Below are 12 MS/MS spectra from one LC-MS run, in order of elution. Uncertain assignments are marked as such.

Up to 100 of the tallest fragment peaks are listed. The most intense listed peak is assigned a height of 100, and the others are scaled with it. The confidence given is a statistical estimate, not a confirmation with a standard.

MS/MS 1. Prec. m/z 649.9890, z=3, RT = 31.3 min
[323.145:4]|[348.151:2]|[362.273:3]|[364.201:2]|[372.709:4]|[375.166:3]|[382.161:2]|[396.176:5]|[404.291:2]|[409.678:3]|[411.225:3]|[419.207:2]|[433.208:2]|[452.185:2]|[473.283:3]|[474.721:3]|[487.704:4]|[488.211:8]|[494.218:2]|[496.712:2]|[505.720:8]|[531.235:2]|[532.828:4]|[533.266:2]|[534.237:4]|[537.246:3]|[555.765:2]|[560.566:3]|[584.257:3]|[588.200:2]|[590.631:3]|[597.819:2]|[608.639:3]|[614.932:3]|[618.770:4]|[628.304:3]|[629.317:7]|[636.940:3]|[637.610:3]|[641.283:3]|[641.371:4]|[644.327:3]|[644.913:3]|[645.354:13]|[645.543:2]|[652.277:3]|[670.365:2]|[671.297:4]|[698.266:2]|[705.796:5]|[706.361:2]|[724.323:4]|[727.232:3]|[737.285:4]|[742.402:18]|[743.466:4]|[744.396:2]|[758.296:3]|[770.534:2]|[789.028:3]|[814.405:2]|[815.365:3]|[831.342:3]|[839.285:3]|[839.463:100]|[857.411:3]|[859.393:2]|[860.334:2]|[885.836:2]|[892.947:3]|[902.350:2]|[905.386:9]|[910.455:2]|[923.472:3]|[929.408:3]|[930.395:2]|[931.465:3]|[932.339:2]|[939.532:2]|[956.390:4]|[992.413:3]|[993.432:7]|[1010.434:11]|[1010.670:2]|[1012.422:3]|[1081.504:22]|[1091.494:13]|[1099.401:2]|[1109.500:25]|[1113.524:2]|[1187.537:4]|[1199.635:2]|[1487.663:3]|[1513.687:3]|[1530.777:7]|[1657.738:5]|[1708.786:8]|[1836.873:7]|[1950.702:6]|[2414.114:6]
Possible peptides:
  AYM[Oxidation]RNPSSSVPPPSAGSVK 90%
Molecular formula: C83H134N24O28S | Error: -3.5 ppm | Cleavages seen: 6 of 18
What each peak is: 409.68 (b7-H2O 2+), 411.23 (y9-H2O 2+), 496.71 (b9-H2O 2+), 505.72 (b9 2+), 644.33 (p-NH3 3+), 645.35 (y7), 652.28 (b5), 742.40 (y8), 839.46 (y9), 905.39 (b8-H2O), 992.41 (b9-H2O), 1010.43 (b9), 1081.50 (a10), 1091.49 (b10-H2O), 1109.50 (b10), 1199.64 (y13)

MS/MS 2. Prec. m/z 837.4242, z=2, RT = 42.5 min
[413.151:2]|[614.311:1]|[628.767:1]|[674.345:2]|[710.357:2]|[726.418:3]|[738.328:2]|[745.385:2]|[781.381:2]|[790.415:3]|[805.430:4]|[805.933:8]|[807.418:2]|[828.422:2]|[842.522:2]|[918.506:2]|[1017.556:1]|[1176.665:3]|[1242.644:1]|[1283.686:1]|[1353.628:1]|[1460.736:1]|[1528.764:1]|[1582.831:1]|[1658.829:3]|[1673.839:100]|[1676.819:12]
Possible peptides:
  [Acetyl]-AAAAGDGTVKPLQSAM[Oxidation]K 90%
Molecular formula: C70H120N20O25S | Error: -6.9 ppm | Cleavages seen: 5 of 16
What each peak is: 674.35 (y13 2+), 738.33 (b9-H2O), 745.39 (y15 2+), 790.42 (y7), 805.43 (p-CH4SO 2+), 828.42 (p-H2O 2+), 918.51 (y8), 1017.56 (y9), 1283.69 (y13-CH4SO), 1673.84 (p)

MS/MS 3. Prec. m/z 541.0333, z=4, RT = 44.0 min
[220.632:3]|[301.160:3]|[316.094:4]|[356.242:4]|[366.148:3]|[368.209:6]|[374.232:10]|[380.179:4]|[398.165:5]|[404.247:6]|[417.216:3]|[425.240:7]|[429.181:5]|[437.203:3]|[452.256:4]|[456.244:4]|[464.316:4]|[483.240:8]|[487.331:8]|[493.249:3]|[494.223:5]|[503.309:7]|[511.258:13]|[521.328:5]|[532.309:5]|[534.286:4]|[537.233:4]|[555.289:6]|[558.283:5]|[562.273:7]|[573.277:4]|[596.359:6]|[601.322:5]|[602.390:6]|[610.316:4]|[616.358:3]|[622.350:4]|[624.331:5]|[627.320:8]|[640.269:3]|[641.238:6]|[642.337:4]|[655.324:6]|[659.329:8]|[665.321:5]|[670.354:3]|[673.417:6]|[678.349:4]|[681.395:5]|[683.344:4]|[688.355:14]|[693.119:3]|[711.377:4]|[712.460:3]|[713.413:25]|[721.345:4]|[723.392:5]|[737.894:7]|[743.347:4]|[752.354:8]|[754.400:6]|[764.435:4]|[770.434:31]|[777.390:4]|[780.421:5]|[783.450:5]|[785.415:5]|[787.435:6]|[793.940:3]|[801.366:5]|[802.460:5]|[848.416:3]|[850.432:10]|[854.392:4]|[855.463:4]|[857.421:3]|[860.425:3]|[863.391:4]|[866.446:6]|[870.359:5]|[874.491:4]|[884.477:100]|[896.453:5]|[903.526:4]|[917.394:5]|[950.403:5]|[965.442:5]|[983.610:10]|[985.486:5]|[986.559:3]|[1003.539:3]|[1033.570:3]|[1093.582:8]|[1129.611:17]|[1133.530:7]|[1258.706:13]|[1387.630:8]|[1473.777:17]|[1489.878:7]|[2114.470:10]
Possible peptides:
  EGM[Oxidation]QLISEKPETEAVVKEK 90%
Molecular formula: C92H157N23O34S | Error: +2.6 ppm | Cleavages seen: 9 of 18
What each peak is: 316.09 (b3-H2O), 398.17 (b4-CH4SO), 404.25 (y3), 452.26 (y8 2+), 503.31 (y4), 602.39 (y5), 624.33 (b6-CH4SO), 673.42 (y6), 785.42 (y14-NH3 2+), 793.94 (y14 2+), 802.46 (y7), 903.53 (y8), 1129.61 (y10), 1473.78 (y13)

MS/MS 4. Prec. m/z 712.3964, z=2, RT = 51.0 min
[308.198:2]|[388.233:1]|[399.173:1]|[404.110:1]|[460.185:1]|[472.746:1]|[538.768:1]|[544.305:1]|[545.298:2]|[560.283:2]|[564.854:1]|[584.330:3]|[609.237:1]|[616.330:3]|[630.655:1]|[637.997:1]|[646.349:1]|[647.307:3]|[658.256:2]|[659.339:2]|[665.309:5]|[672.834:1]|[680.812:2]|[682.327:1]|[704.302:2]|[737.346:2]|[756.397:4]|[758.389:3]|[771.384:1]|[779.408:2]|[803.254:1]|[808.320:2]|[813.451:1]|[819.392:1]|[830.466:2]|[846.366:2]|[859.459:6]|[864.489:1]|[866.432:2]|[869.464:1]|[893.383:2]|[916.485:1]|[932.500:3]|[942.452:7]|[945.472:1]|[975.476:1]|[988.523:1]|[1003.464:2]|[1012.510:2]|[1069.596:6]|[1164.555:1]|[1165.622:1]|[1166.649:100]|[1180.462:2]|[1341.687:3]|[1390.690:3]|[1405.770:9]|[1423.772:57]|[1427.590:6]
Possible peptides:
  EKPPITVVGDVGGR 90%
Molecular formula: C62H106N18O20 | Error: -3.4 ppm | Cleavages seen: 6 of 13
What each peak is: 308.20 (internal PPI), 388.23 (y4), 560.28 (y6), 616.33 (b13-H2O 2+), 659.34 (y7), 859.46 (y9), 1069.60 (y11), 1166.65 (y12)

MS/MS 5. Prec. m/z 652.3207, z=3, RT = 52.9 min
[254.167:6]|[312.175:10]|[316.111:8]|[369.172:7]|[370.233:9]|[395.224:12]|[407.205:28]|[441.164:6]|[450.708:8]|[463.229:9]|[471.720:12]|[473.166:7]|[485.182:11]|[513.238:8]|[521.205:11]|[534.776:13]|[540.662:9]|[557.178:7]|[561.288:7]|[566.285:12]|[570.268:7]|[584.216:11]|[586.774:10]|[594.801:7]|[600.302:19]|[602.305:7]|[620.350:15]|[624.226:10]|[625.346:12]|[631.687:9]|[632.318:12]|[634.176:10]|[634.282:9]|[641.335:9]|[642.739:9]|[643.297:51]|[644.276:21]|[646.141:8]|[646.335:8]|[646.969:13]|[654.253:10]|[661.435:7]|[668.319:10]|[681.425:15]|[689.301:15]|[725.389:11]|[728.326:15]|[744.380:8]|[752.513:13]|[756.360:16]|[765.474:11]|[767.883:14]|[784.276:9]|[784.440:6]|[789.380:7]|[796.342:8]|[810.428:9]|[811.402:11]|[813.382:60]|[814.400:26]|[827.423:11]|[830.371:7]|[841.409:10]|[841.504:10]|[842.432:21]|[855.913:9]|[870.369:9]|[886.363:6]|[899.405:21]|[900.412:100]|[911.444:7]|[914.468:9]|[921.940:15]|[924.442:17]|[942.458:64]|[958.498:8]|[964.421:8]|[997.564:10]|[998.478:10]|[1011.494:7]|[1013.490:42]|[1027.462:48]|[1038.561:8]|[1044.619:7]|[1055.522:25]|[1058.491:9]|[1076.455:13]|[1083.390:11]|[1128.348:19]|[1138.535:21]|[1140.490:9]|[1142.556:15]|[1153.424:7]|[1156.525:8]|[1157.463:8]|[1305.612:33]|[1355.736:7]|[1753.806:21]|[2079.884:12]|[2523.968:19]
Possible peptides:
  IGGDRNDITLSGLESDHR 90%
Molecular formula: C79H131N27O31 | Error: -5.2 ppm | Cleavages seen: 7 of 17
What each peak is: 312.18 (y2), 450.71 (y8 2+), 600.30 (b12 2+), 728.33 (b7), 756.36 (y6), 813.38 (y7), 841.41 (b8), 900.41 (y8), 914.47 (a9), 924.44 (b9-H2O), 942.46 (b9), 1013.49 (y9)

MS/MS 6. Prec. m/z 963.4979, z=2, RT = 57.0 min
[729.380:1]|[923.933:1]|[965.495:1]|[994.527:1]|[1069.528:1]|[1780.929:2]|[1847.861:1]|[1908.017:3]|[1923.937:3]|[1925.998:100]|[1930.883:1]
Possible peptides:
  GGLKGSEVGFHGAAPDISVK 60%
What each peak is: 994.53 (y10), 1069.53 (b11), 1926.00 (p)

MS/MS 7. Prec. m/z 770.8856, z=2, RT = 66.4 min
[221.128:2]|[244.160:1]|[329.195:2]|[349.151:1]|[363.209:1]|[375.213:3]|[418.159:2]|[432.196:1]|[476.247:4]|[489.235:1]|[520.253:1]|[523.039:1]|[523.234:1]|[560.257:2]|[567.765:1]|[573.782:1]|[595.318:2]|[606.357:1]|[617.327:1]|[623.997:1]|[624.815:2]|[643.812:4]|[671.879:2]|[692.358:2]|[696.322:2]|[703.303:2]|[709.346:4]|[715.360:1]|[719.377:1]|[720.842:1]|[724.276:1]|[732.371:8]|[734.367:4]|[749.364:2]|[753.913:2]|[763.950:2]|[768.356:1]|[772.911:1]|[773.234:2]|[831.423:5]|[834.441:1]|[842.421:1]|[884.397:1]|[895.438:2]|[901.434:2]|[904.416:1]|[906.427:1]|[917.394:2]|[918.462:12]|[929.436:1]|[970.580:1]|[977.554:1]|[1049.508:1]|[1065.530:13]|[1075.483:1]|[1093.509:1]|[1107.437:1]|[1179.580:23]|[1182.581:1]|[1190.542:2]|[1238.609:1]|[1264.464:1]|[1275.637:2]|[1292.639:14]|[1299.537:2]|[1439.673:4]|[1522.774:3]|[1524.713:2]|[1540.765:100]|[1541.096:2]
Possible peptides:
  TFLNFSVDKDAQR 99%
Molecular formula: C68H105N19O22 | Error: -7.5 ppm | Cleavages seen: 9 of 12
What each peak is: 221.13 (a2), 349.15 (internal NFS), 476.25 (b4), 489.24 (y4), 617.33 (y5), 732.37 (y6), 831.42 (y7), 901.43 (y8-NH3), 906.43 (b8-H2O), 918.46 (y8), 1065.53 (y9), 1179.58 (y10), 1238.61 (b11), 1275.64 (y11-NH3), 1292.64 (y11), 1540.77 (p)

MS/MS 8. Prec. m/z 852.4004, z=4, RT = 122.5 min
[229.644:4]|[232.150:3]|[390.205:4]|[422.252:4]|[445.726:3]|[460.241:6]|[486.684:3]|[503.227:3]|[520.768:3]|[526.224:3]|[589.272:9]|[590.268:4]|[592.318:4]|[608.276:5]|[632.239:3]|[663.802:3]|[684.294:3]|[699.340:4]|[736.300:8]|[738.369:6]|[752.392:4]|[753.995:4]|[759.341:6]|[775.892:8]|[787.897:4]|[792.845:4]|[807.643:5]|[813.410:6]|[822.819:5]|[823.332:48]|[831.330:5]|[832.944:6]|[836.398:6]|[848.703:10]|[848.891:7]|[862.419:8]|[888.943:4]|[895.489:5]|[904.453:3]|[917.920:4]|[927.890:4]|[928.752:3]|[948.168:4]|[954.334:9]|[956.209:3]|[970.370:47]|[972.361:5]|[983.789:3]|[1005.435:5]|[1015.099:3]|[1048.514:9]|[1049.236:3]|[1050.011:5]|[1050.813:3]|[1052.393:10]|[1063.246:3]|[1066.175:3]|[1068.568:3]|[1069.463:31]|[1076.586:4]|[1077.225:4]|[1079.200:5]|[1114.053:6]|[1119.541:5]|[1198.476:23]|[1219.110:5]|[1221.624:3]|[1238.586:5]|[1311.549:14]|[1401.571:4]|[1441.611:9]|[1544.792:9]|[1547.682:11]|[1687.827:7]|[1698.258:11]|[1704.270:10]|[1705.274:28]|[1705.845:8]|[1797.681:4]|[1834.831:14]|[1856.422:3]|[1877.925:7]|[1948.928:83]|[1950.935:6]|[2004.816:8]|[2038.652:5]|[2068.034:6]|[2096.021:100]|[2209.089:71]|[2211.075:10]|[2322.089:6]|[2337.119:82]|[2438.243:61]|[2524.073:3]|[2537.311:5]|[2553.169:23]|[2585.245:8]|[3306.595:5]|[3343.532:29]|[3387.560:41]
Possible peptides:
  GRFPLYNLGFGHNVDFNFLEVM[Oxidation]SM[Oxidation]ENNGR 90%
Molecular formula: C151H220N42O45S2 | Error: +1.9 ppm | Cleavages seen: 9 of 28
What each peak is: 526.22 (y9-H2O 2+), 589.27 (y5), 699.34 (b18 3+), 736.30 (y6), 823.33 (y7), 836.40 (p-CH4SO 4+), 970.37 (y8), 983.79 (y25 3+), 1005.44 (y9-CH4SO), 1048.51 (b18 2+), 1052.39 (y9-NH3), 1198.48 (y10), 1219.11 (b21 2+), 1311.55 (y11), 1441.61 (y12-NH3), 1687.83 (b15), 1948.93 (b17), 2096.02 (b18), 2209.09 (b19)

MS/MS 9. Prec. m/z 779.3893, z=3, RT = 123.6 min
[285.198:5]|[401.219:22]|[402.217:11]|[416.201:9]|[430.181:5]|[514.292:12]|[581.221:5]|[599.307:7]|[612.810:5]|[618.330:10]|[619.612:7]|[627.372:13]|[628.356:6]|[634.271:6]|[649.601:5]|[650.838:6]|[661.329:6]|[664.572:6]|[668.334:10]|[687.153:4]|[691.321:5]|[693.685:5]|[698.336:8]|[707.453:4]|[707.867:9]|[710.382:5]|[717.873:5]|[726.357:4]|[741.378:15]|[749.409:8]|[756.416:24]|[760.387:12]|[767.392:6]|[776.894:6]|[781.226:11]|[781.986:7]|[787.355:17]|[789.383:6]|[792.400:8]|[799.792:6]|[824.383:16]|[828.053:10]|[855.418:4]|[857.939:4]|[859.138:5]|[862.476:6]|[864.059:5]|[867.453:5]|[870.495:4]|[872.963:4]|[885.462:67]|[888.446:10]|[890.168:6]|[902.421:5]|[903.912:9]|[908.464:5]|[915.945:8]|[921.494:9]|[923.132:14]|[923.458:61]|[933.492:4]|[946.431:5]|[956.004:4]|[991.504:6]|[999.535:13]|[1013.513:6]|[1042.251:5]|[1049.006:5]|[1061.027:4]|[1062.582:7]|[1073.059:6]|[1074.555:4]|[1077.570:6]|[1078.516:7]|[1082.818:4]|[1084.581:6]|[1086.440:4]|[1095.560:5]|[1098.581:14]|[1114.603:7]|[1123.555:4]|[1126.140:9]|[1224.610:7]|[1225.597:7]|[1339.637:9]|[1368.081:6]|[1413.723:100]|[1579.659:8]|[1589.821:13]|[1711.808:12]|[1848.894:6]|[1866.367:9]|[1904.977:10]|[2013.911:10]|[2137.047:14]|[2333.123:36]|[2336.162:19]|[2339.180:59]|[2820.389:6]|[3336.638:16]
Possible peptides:
  YKGQEAFVPGFNIEELLPER 90%
Molecular formula: C108H162N26O32 | Error: -16.6 ppm | Cleavages seen: 8 of 19
What each peak is: 401.22 (y3), 514.29 (y4), 612.81 (b11 2+), 627.37 (y5), 726.36 (b13 2+), 756.42 (y6), 824.38 (b7), 855.42 (b15 2+), 867.45 (y7-H2O), 885.46 (y7), 923.46 (b8), 1095.56 (y9-NH3), 1224.61 (b11), 1413.72 (y12), 2336.16 (p)

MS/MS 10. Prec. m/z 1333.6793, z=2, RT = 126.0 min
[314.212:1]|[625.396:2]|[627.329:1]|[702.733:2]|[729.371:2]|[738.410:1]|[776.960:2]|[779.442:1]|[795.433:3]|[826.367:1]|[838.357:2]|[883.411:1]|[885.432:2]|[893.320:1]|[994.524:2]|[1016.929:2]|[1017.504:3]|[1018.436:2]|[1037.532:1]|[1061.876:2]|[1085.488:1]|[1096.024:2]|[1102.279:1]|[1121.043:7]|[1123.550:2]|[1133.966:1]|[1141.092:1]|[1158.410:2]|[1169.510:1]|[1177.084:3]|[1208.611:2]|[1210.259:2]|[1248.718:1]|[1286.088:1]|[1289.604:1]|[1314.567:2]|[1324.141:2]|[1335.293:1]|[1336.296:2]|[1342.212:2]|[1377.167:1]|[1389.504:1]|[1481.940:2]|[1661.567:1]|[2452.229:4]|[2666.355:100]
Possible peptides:
  TLVLPGSQTAFDLDDVQAGLSYTVR 90%
Molecular formula: C118H188N30O40 | Error: -5.9 ppm | Cleavages seen: 7 of 24
What each peak is: 314.21 (b3), 738.41 (y6), 795.43 (y7), 885.43 (y16 2+), 994.52 (y9), 1177.08 (y22 2+), 1208.61 (y11), 2452.23 (y23), 2666.36 (p)

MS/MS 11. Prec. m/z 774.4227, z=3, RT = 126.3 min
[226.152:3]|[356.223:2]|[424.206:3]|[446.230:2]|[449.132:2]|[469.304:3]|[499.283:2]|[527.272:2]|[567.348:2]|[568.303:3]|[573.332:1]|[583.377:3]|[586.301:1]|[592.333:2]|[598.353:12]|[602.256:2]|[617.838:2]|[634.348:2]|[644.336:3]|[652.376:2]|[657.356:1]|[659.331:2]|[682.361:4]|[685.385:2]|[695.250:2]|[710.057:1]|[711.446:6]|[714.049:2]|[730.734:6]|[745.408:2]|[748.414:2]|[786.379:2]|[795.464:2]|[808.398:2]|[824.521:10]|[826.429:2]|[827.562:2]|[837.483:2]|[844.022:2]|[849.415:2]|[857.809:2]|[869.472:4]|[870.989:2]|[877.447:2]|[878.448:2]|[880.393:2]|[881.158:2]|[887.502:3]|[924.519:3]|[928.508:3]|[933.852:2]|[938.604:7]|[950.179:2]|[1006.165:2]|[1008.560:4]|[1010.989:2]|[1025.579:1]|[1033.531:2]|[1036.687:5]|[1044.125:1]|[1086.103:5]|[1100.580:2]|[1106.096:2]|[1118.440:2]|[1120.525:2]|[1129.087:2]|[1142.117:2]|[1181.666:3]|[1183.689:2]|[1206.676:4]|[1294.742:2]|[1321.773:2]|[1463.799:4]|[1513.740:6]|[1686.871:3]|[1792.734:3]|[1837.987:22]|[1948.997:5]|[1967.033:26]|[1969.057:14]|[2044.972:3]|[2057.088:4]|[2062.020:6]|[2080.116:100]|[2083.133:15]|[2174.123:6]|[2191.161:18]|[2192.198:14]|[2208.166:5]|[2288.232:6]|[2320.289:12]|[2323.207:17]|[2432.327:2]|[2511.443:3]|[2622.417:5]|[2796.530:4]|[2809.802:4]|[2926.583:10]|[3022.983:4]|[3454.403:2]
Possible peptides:
  LQLETEIEALKEELLFM[Oxidation]KK 90%
Molecular formula: C105H177N23O33S | Error: -5.9 ppm | Cleavages seen: 7 of 18
What each peak is: 568.30 (b5-NH3), 924.52 (y7), 1181.67 (y9), 1294.74 (y10), 1837.99 (y15), 1949.00 (y16-H2O), 1967.03 (y16), 2080.12 (y17), 2191.16 (y18-NH3), 2208.17 (y18)

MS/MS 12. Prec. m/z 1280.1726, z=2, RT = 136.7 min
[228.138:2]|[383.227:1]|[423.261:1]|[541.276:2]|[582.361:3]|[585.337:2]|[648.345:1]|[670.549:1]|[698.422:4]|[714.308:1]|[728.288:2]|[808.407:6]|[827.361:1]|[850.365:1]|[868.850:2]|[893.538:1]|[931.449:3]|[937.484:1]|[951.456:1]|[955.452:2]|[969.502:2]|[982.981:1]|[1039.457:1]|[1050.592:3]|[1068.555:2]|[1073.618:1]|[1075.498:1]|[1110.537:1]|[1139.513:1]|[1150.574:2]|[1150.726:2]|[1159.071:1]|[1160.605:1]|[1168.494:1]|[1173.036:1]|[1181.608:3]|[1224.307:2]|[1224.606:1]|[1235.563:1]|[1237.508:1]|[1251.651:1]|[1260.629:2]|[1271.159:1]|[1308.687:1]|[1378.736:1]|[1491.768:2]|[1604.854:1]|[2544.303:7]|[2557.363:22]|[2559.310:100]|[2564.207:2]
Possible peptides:
  LQLLNPEIEAEQILM[Oxidation]SPNSYIK 90%
Molecular formula: C114H187N27O37S | Error: +0.2 ppm | Cleavages seen: 7 of 21
What each peak is: 423.26 (y3), 582.36 (b5), 808.41 (y7), 955.45 (y8), 1050.59 (b9), 1068.56 (y9), 1150.57 (y20-H2O 2+), 1181.61 (y10), 1271.16 (p-H2O 2+), 1378.74 (b12), 1491.77 (y13-H2O)

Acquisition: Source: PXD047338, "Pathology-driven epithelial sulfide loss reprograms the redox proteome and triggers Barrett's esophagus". This one is from Homo sapiens. The study examines protein persulfidation and total proteome changes in esophageal epithelium across healthy squamous, reflux-exposed (GERD) and metaplastic (Barrett's esophagus) tissue from patients. Experimental models altering hydrogen sulfide levels are also used. Sample conditions: material: esophageal biopsy. Proteins were subjected to digestion with trypsin. Instrument | timsTOF Pro 2.